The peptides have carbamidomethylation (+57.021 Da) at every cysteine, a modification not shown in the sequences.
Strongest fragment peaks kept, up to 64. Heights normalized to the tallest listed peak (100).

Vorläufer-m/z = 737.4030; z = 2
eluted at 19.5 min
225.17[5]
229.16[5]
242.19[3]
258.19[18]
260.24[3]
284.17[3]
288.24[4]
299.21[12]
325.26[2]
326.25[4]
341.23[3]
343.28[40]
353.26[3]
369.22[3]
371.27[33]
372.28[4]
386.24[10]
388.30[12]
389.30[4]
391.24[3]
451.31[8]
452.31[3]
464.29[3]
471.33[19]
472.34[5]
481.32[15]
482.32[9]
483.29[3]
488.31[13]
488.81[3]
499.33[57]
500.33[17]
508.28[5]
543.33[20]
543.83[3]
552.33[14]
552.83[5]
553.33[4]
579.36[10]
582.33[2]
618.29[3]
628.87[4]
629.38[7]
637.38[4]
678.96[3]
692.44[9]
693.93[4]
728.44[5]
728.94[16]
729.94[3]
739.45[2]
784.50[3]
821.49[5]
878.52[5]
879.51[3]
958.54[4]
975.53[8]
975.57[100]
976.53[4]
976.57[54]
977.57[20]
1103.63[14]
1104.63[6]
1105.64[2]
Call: SLGLQPGELQYLR
How sure: secure
Modifications: none
Calculated monoisotopic mass: 1472.7987 Da
Explained intensity: 63%
From protein: Calcium-transporting ATPase 2 (PMC1, P38929)
Protein positions: 585-597
Neutral mass: 1472.791 Da
Peptide ends: one end was not made by the enzyme
Stretches of unproven order: P6-G7, L12-R13
What each peak is: [(288.24, "y2+"), (451.31, "y3+"), (579.36, "y4+"), (692.44, "y5+"), (821.49, "y6+"), (975.57, "y8+"), (488.31, "y8++"), (1103.63, "y9+"), (552.33, "y9++"), (637.38, "y11++"), (693.93, "y12++"), (258.19, "b3+"), (371.27, "b4+"), (499.33, "b5+"), (958.54, "y8-NH3+"), (543.33, "y9-H2O++"), (353.26, "b4-H2O+"), (481.32, "b5-H2O+"), (343.28, "a4+"), (471.33, "a5+"), (728.44, "parent-H2O++"), (372.28, "b4+ 13C"), (500.33, "b5+ 13C"), (976.53, "y8+ 13C"), (1104.63, "y9+ 13C")]

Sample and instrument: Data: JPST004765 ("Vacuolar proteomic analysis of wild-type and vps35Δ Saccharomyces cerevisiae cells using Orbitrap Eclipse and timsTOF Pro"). Origin (species): Saccharomyces cerevisiae. Experimental condition: strain: BY4741; material: isolated vacuoles; genotype: wild type; time: stationary phase. Digest: trypsin. Fragment masses are of low resolution, good to about 0.5 m/z.